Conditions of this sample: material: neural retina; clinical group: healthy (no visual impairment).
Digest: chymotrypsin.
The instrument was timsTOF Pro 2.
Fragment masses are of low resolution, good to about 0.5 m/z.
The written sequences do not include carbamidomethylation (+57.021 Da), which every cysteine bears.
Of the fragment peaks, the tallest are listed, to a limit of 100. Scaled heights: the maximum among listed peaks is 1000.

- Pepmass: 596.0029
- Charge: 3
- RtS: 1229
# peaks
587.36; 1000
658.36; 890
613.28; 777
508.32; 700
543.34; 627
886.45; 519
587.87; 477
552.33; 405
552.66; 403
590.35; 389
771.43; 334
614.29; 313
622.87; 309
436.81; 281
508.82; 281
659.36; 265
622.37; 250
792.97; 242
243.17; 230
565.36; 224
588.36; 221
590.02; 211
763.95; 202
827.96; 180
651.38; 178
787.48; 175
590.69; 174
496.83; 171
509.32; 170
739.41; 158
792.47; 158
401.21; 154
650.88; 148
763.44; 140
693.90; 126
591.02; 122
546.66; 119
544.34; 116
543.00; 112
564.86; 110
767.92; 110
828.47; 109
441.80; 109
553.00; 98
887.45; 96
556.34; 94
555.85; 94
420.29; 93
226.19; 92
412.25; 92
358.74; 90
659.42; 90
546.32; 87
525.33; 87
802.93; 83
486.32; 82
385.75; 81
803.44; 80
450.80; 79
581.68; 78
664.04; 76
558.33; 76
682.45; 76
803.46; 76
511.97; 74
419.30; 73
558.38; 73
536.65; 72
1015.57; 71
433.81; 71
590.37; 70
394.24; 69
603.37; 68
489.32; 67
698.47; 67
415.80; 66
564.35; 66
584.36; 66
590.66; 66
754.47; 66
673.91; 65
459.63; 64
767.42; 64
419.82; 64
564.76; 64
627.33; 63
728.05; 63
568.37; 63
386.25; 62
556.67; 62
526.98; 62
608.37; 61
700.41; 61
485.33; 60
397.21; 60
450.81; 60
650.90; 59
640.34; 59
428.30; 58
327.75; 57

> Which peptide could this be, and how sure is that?
TTKKVTQLDLDGPKEL - confident

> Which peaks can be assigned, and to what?
y(6) at 658.36, b(9)++ at 508.32, y(5) at 543.34, y(8) at 886.45, b(15)+++ at 552.33, p-H2O+++ at 590.35, y(7) at 771.43, b(11)++ at 622.37, y(2)-H2O at 243.17, b(15)++ at 827.96, b(7) at 787.48, y(14)++ at 792.47, b(12)++ at 650.88, b(14)++ at 763.44, y(5) isotope at 544.34, b(8)-H2O++ at 441.80, y(8) isotope at 887.45, y(5)-H2O at 525.33, y(4) at 486.32, b(8)++ at 450.80, b(5) at 558.33, b(9) at 1015.57, b(7)++ at 394.24, y(10)++ at 564.35, y(6)-H2O at 640.34

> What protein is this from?
28 kDa heat- and acid-stable phosphoprotein (PDAP1, Q13442), residues 92 to 107.

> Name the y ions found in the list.
y4, y5, y6, y7, y8, y10 and y14.

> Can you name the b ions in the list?
b5, b7, b8, b9, b11, b12, b14 and b15.